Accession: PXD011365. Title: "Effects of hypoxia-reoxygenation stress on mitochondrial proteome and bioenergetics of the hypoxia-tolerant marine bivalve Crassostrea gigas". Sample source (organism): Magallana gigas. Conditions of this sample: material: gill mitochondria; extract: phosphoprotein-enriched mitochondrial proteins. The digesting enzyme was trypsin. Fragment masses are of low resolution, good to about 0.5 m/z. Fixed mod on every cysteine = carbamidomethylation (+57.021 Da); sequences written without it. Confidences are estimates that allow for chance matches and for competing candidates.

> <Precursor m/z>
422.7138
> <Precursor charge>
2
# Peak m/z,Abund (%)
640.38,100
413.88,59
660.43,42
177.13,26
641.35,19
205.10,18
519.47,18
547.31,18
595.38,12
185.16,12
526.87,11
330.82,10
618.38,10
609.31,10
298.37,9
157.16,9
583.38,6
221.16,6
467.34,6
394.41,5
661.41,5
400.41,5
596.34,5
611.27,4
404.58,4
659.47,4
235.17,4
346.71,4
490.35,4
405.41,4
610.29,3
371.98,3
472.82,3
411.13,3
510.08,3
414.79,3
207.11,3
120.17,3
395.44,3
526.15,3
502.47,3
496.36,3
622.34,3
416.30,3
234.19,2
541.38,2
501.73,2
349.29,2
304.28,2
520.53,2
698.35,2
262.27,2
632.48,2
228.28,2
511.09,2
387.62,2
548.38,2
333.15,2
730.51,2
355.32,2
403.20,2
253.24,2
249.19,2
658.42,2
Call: GFGSYVSK (99%)
Theoretical neutral mass: 843.4127 Da | Precursor mass error: +0.4 ppm | Matched intensity: 45% | Cleavages seen: 5 of 7
Fragment matches:
y4: 496.36
y6: 640.38
b2: 205.10
b3: 262.27
b4: 349.29
b6: 611.27
b7: 698.35
y6-H2O: 622.34
a2: 177.13
prec-H2O++: 413.88
immonium F: 120.17
y6 M+1: 641.35